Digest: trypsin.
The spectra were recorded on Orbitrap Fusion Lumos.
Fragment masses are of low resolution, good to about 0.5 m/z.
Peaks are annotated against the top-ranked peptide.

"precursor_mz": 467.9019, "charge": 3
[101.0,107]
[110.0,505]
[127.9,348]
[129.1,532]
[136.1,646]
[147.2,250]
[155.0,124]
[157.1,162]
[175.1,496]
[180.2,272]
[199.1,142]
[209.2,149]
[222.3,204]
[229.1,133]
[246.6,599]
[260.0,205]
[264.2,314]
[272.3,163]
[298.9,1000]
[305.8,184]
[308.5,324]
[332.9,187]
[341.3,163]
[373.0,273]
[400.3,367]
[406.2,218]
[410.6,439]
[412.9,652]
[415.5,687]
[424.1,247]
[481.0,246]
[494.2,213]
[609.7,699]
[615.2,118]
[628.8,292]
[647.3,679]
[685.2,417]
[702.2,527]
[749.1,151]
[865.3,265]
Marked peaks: y1 +R (175.1) | y7 (615.2) | y7^2 (308.5) | y9^2 +AI (400.3) | y1-18 (157.1) | a1 (101.0) | y2-17 or y5^2 (229.1)
First choice: QLGC[Carbamidomethyl]GSAISAPGGAR [0.95]
Modified residues: carbamidomethylation on C4
Chemical formula: C56H96N20O20S
Calculated monoisotopic mass: 1400.6830 Da
Backbone bonds with an ion: 3 of 14
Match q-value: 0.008
Measured neutral mass: 1400.684 Da
Stretches of unproven order: Q1-S6, A7-I8, S9-A14